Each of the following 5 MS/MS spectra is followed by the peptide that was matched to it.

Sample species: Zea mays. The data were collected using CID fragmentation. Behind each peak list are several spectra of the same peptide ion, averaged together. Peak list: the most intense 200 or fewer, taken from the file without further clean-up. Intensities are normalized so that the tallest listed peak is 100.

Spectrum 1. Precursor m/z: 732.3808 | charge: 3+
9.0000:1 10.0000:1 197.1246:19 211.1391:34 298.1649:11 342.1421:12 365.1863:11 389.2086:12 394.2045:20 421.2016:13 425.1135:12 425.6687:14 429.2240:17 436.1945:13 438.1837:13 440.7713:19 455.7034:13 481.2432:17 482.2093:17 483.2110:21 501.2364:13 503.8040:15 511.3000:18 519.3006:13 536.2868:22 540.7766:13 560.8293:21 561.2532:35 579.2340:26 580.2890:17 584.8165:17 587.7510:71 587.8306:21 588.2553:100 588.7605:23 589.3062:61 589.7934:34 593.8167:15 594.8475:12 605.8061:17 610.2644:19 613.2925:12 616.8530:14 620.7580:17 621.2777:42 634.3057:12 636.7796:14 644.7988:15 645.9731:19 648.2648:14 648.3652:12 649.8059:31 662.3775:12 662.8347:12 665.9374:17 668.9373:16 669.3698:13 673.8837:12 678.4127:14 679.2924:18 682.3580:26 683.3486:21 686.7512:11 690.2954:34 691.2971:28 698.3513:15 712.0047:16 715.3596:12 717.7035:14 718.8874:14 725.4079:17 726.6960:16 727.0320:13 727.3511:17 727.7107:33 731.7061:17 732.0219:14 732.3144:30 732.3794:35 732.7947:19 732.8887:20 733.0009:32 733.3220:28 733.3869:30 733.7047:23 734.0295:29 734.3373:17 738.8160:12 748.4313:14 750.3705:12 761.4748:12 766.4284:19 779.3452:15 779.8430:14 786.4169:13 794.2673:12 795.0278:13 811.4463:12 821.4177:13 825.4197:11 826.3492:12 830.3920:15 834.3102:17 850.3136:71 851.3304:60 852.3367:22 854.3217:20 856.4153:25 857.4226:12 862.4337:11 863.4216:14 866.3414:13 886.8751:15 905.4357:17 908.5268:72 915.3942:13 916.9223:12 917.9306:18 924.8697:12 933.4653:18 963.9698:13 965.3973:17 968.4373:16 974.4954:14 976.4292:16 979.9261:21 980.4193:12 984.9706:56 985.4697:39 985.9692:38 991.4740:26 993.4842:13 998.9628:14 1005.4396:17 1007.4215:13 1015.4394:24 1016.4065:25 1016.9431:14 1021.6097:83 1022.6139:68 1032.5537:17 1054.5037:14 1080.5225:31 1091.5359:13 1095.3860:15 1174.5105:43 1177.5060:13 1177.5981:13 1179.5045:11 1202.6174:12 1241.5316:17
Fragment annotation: [(561.2532, "y4"), (690.2954, "y5 +E"), (850.3136, "y6 +C(cam)"), (425.6687, "y6++"), (482.2093, "y7++ +I"), (1174.5105, "y9 +PN"), (587.7510, "y9++"), (984.9706, "y16++"), (662.3775, "b6"), (761.4748, "b7 +V"), (908.5268, "b8 +F"), (1021.6097, "b9 +I"), (511.3000, "b9++"), (616.8530, "b11++ +PN"), (579.2340, "y9-NH3++"), (726.6960, "p-NH3+++"), (732.3794, "p+++"), (365.1863, "internal NLH"), (588.2553, "y9++ iso1"), (588.7605, "y9++ iso2"), (691.2971, "y5 iso1"), (727.0320, "p-NH3+++ iso1"), (851.3304, "y6 iso1"), (852.3367, "y6 iso2"), (985.4697, "y16++ iso1"), (985.9692, "y16++ iso2"), (1022.6139, "b9 iso1")]
Assignment: IIANLHVFIPNIC(cam)EEQER
Conf.: highly likely, 90%
Not ruled out: none
PTMs: carbamidomethylation on C13
Matched intensity: 33%

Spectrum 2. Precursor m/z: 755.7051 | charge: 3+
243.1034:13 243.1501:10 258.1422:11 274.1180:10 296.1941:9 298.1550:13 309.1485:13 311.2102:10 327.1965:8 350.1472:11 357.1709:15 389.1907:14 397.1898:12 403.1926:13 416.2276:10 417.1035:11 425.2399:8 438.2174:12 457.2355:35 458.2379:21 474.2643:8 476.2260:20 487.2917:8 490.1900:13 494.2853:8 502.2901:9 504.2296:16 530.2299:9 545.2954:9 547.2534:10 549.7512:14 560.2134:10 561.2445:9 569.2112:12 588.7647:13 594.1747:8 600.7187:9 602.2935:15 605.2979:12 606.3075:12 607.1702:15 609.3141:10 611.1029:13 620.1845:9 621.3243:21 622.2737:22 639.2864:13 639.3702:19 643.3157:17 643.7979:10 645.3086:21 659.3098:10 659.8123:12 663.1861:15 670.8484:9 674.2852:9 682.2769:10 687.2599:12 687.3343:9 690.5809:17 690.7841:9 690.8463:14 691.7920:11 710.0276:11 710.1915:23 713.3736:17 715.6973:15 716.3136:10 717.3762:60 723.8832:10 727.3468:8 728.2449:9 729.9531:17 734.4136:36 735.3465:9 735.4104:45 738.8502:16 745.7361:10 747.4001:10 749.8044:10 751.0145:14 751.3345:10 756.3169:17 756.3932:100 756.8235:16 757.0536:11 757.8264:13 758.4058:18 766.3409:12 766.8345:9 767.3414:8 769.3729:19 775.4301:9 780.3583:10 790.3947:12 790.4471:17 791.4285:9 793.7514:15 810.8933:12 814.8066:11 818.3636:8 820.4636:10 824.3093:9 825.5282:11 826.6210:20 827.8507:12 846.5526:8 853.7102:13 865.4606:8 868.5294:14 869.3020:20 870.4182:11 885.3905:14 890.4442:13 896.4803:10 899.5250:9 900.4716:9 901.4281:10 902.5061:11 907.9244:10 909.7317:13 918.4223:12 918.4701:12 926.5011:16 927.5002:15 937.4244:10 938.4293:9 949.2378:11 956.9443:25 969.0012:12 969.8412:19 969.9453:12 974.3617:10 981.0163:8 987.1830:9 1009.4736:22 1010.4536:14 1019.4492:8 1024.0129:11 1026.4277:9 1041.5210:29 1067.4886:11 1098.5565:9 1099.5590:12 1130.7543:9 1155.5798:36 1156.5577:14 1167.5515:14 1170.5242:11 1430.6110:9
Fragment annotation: [(457.2355, "y3 +YFK"), (643.3157, "y4 +W"), (926.5011, "y7 +GLL"), (1041.5210, "y8 +D"), (1098.5565, "y9 +G"), (1155.5798, "y10 +G"), (1430.6110, "y12 +DC(cam)"), (766.3409, "y13++ +T"), (621.3243, "b6"), (734.4136, "b7 +I"), (1167.5515, "b11"), (1067.4886, "y19-H2O++"), (717.3762, "b7-NH3"), (458.2379, "y3 iso1"), (766.8345, "y13++ iso1"), (767.3414, "y13++ iso2"), (927.5002, "y7 iso1"), (1099.5590, "y9 iso1")]
Assignment: IQNPPAITDC(cam)GGDGLLWYFK
Conf.: highly likely, 90%
Not ruled out: none
PTMs: carbamidomethylation on C10
Matched intensity: 18%

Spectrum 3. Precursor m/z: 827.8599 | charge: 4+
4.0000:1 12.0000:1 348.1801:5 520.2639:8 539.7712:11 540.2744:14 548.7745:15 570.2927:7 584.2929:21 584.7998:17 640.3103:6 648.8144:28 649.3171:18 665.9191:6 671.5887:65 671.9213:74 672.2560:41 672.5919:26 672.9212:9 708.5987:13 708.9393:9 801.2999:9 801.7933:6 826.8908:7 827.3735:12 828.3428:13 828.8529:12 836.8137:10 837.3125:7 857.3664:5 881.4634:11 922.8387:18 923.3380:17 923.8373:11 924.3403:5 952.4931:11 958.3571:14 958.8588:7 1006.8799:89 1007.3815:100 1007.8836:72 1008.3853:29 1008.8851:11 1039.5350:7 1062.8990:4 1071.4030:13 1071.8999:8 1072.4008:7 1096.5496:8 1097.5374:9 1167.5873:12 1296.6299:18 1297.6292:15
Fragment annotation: [(348.1801, "y4"), (857.3664, "y9"), (801.2999, "y15++"), (836.8137, "y16++ +A"), (922.8387, "y18++ +GD"), (958.3571, "y19++ +A"), (1006.8799, "y20++ +P"), (671.5887, "y20+++"), (1071.4030, "y21++ +E"), (881.4634, "b8"), (952.4931, "b9 +A"), (1039.5350, "b10 +S"), (520.2639, "b10++"), (1096.5496, "b11 +G"), (548.7745, "b11++"), (1167.5873, "b12 +A"), (584.2929, "b12++"), (1296.6299, "b13 +E"), (648.8144, "b13++"), (1062.8990, "y21-NH3++"), (539.7712, "b11-H2O++"), (540.2744, "b11-NH3++"), (640.3103, "b13-NH3++"), (584.7998, "b12++ iso1"), (649.3171, "b13++ iso1"), (671.9213, "y20+++ iso1"), (672.2560, "y20+++ iso2"), (672.5919, "y20+++ iso3"), (801.7933, "y15++ iso1"), (837.3125, "y16++ iso1"), (923.3380, "y18++ iso1"), (923.8373, "y18++ iso2"), (924.3403, "y18++ iso3"), (958.8588, "y19++ iso1"), (1007.3815, "y20++ iso1"), (1007.8836, "y20++ iso2"), (1008.3853, "y20++ iso3"), (1071.8999, "y21++ iso1"), (1072.4008, "y21++ iso2"), (1097.5374, "b11 iso1"), (1297.6292, "b13 iso1")]
Assignment: KPIAQVEDASGAEPAGDAGC(cam)C(cam)ETHGAHEN(deam)GSGK
Conf.: highly likely, 90%
Not ruled out: none
PTMs: carbamidomethylation on C20, carbamidomethylation on C21 and deamidation on N29
Matched intensity: 90%

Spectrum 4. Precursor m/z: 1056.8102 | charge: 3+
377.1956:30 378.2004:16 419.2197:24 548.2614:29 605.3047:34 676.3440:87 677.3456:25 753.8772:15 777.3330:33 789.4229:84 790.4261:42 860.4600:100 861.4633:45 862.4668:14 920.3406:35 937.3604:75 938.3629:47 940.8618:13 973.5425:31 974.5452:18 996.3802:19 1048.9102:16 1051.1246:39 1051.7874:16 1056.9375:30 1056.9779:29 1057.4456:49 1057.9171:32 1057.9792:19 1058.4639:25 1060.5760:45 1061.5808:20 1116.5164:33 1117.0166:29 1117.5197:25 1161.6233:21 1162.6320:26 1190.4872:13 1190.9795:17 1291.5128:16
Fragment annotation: [(377.1956, "y3 +TEK"), (605.3047, "y5 +EV"), (676.3440, "y6 +A"), (789.4229, "y7 +L"), (860.4600, "y8 +A"), (973.5425, "y9 +L"), (1060.5760, "y10 +S"), (1161.6233, "y11 +T"), (1116.5164, "y20++"), (419.2197, "b4"), (548.2614, "b5 +E"), (777.3330, "b7 +DN"), (937.3604, "b8 +C(cam)"), (1291.5128, "b11 +PQE"), (920.3406, "b8-NH3"), (1051.1246, "p-NH3+++"), (378.2004, "y3 iso1"), (677.3456, "y6 iso1"), (790.4261, "y7 iso1"), (861.4633, "y8 iso1"), (862.4668, "y8 iso2"), (938.3629, "b8 iso1"), (974.5452, "y9 iso1"), (1061.5808, "y10 iso1"), (1117.0166, "y20++ iso1"), (1117.5197, "y20++ iso2"), (1162.6320, "y11 iso1")]
Assignment: GVYVEDNC(cam)PQENEEQSETSLALAEVTEK
Conf.: highly likely, 90%
Not ruled out: none
PTMs: carbamidomethylation on C8
Matched intensity: 78%

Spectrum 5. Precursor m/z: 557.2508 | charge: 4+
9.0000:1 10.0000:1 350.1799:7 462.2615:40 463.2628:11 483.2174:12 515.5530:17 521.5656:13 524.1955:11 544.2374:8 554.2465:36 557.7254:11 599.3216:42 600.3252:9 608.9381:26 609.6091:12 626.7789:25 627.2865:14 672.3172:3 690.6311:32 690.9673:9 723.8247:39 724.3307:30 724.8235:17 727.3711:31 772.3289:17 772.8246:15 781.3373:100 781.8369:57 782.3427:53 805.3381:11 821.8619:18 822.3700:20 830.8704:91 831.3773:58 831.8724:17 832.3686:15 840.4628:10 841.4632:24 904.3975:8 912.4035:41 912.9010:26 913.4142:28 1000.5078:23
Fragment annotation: [(462.2615, "y4"), (599.3216, "y5 +H"), (727.3711, "y6 +Q"), (840.4628, "y7 +L"), (1000.5078, "y8 +C(cam)"), (626.7789, "y10++ +DH"), (723.8247, "y12++ +GH"), (781.3373, "y13++ +N(deam)"), (830.8704, "y14++ +V"), (554.2465, "y14+++"), (912.4035, "y15++ +Y"), (690.6311, "y17+++ +DM"), (772.3289, "y13-H2O++"), (821.8619, "y14-H2O++"), (805.3381, "b14-H2O++"), (463.2628, "y4 iso1"), (600.3252, "y5 iso1"), (627.2865, "y10++ iso1"), (690.9673, "y17+++ iso1"), (724.3307, "y12++ iso1"), (724.8235, "y12++ iso2"), (772.8246, "y13-H2O++ iso1"), (781.8369, "y13++ iso1"), (782.3427, "y13++ iso2"), (822.3700, "y14-H2O++ iso1"), (831.3773, "y14++ iso1"), (831.8724, "y14++ iso2"), (832.3686, "y14++ iso3"), (912.9010, "y15++ iso1"), (913.4142, "y15++ iso2")]
Assignment: GVDMYVN(deam)GHDHC(cam)LQHISSR
Conf.: almost certain, 99%
Not ruled out: none
PTMs: deamidation on N7 and carbamidomethylation on C12
Matched intensity: 86%